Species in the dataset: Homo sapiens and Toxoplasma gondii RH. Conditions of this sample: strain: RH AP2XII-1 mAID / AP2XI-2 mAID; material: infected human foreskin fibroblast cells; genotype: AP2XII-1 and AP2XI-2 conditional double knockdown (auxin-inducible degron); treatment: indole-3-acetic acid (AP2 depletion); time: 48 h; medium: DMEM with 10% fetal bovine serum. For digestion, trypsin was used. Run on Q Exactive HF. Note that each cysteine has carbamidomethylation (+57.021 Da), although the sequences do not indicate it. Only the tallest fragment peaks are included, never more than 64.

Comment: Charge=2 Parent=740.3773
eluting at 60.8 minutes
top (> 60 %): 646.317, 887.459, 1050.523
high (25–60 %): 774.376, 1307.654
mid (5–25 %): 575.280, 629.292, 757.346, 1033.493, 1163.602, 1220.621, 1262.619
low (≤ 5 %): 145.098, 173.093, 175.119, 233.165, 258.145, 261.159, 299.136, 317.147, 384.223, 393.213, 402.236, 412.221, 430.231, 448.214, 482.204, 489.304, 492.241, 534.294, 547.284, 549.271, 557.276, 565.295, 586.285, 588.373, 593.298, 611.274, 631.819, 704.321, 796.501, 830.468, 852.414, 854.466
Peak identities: {"175.119": "y1 +R", "448.214": "y4 +GSE", "549.271": "y5 +T", "646.317": "y6 +P", "774.376": "y7 +Q", "887.459": "y8 +L", "1050.523": "y9 +Y", "1163.602": "y10 +L", "1220.621": "y11 +G", "1307.654": "y12 +S", "173.093": "b2 +TA", "317.147": "b4 +SG", "430.231": "b5 +L", "593.298": "b6 +Y", "629.292": "y6-NH3", "757.346": "y7-NH3", "1033.493": "y9-NH3", "299.136": "b4-H2O", "412.221": "b5-H2O", "575.280": "b6-H2O", "145.098": "a2", "402.236": "a5", "258.145": "int. SGL"}
Plausible peptides: {"TASGLYLQPTGSER": "99%"}
Molecular formula: C63H102N18O23
Calculated mass: 1478.7365 Da
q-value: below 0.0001
From protein: 10 kDa chaperonin, putative (BN1205_021320, A0A0F7V4K0)
Residues: 294-307
Taxon: Toxoplasma gondii
Observed mass: 1478.740 Da
Order not fixed by the main ion series: T1-A2, G11-E13